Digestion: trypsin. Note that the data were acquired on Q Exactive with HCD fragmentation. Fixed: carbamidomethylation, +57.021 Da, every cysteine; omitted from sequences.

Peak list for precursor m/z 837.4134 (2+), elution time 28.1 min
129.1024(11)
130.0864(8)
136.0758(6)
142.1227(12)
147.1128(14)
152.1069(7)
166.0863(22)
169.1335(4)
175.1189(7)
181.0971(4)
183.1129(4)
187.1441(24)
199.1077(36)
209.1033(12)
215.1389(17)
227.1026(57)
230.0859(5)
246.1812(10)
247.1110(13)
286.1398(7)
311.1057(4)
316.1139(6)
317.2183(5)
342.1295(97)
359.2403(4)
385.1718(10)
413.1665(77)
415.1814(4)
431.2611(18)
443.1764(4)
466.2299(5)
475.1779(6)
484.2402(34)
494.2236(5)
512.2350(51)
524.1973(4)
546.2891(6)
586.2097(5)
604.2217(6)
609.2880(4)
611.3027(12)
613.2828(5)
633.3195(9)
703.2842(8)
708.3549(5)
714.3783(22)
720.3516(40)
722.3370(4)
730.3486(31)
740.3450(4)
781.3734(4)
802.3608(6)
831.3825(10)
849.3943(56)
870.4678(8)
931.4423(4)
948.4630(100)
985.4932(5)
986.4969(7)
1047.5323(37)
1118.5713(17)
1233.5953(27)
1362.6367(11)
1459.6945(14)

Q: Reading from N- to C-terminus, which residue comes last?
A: Lysine, symbol K.

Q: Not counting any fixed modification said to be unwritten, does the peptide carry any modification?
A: No, none to report.

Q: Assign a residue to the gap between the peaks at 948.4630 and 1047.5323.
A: Measured gap 99.0693 versus residue mass 99.0684: a match to valine (V).

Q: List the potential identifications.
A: LTPEDAVVESSDNAVK (99%)

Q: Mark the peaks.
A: y_1-H2O+ (129.1024), y_1-NH3+ (130.0864), y_1+ (147.1128), internal TP-H2O (181.0971), a_2+ (187.1441), internal TP (199.1077), b_2+ (215.1389), internal PE (227.1026), y_2+ (246.1812), internal DAV (286.1398), internal EDA (316.1139), y_3+ (317.2183), internal PED (342.1295), internal PEDA (413.1665), internal EDAV (415.1814), y_4+ (431.2611), internal TPED (443.1764), internal PEDAV (512.2350), y_5+ (546.2891), b_6-H2O+ (609.2880), internal PEDAVV (611.3027), y_6+ (633.3195), b_7-H2O+ (708.3549), y_7+ (720.3516), y_14++ (730.3486), y_8-H2O+ (831.3825), y_8+ (849.3943), y_9-NH3+ (931.4423), y_9+ (948.4630), y_10+ (1047.5323), y_11+ (1118.5713), y_12+ (1233.5953), y_13+ (1362.6367), y_14+ (1459.6945)